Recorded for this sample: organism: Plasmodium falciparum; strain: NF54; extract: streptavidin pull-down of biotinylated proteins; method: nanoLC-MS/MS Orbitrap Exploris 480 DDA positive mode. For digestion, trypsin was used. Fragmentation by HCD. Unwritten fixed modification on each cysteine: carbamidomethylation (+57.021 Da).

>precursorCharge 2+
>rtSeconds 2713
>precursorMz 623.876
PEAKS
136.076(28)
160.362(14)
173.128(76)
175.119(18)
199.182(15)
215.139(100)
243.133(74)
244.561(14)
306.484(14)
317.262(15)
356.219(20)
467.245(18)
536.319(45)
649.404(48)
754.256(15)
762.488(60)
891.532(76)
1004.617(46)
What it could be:
- EIIELITFLR: confident, 99%
PTMs: none
Elemental formula: C59H99N13O16
Share of listed intensity explained: 70%
Cleavages seen: 6 of 9
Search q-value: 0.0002
Measured neutral mass: 1245.737 Da
Stretches of unproven order: E1-I2, T7-L9
Matched peaks: a2 215.14 | y7 891.53 | b2 243.13 | y6 762.49 | y5 649.40 | y8 1004.62 | y4 536.32 | b3 356.22 | y1 175.12